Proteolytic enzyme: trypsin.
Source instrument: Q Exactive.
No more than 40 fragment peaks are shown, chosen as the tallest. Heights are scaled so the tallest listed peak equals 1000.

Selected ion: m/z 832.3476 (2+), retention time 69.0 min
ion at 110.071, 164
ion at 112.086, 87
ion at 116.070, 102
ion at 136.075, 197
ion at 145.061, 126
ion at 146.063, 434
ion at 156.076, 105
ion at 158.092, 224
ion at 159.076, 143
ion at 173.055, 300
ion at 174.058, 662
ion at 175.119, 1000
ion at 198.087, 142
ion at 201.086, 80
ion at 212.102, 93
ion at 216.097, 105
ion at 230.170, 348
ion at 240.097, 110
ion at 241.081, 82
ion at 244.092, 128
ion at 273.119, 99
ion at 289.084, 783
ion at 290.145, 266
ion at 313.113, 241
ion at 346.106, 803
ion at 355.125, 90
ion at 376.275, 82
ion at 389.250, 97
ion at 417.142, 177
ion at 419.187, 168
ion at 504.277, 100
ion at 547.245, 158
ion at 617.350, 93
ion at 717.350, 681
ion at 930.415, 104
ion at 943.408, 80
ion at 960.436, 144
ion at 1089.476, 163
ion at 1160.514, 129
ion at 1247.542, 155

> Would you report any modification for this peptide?
Yes, the peptide is modified: acetylation on the N-terminus.

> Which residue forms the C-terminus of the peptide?
R (arginine).

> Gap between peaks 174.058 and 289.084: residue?
Gap: 115.026 | Match: aspartate (D) | Residue mass: 115.027

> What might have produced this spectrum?
(ac)-MDGASAEQDGLQEDR (very high, 99%)

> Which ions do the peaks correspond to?
y1: 175.119
y2: 290.145
y3: 419.187
y4: 547.245
y6: 717.350
y8: 960.436
y9: 1089.476
y10: 1160.514
y11: 1247.542
b1: 174.058
b2: 289.084
b3: 346.106
b4: 417.142
y1-NH3: 158.092
y2-NH3: 273.119
y8-NH3: 943.408
a1: 146.063
int DG-CO: 145.061
int AS: 159.076
int DG: 173.055
int GAS-H2O: 198.087
int AE: 201.086
int GAS: 216.097
int QD: 244.092
imm. R-NH3: 112.086

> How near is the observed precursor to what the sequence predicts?
By calculation the m/z is 832.3468, which means an error of +0.9 ppm.

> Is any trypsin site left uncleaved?
No.